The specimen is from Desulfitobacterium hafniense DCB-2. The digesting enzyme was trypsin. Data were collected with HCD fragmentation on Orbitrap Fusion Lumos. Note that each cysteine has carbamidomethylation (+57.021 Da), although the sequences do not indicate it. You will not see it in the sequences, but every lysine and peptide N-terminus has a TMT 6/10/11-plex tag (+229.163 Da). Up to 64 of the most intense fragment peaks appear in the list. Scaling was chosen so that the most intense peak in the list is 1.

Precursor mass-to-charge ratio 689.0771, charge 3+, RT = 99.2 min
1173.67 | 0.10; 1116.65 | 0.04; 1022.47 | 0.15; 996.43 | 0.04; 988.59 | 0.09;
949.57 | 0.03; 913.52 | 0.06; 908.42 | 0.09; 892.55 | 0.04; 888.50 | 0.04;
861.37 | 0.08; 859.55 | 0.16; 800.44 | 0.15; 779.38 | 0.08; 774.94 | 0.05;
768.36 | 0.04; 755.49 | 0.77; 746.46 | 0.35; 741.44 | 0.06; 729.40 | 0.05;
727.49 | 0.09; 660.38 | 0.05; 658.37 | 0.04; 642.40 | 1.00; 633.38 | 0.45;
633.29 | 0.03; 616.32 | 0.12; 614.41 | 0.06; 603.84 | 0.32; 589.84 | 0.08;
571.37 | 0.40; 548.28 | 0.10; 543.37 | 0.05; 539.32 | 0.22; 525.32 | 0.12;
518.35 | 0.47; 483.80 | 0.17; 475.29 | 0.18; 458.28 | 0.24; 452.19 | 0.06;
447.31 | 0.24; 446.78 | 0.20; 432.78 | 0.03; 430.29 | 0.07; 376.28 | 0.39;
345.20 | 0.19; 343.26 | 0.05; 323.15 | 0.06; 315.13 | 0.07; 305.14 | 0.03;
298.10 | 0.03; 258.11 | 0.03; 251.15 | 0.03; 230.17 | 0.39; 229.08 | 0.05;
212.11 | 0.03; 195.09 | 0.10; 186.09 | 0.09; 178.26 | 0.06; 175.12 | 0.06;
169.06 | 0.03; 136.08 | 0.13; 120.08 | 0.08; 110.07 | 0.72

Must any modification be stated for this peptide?
Nope.

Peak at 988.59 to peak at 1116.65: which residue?
They sit 128.06 apart, and that matches glutamine (Q) (residue mass 128.06).

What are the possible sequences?
DLLALHGQELLDAAK
Confidence in the match: high

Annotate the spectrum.
110.07 → imm H
186.09 → int(GQ)
195.09 → int(HG)
230.17 → cleaved tag
251.15 → int(LH)
258.11 → int(QE)
315.13 → int(GQE)
323.15 → int(HGQ)
345.20 → b1
376.28 → y1
430.29 → a2
446.78 → b6^2
447.31 → y2
452.19 → int(HGQE)
458.28 → b2
475.29 → b7^2
518.35 → y3
539.32 → b8^2
543.37 → a3
571.37 → b3
603.84 → b9^2
614.41 → a4
633.38 → y4
642.40 → b4
660.38 → b10^2
727.49 → a5
746.46 → y5
755.49 → b5
859.55 → y6
892.55 → b6
949.57 → b7
988.59 → y7
1116.65 → y8
1173.67 → y9

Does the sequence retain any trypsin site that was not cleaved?
Zero.

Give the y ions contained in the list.
y1, y2, y3, y4, y5, y6, y7, y8 and y9.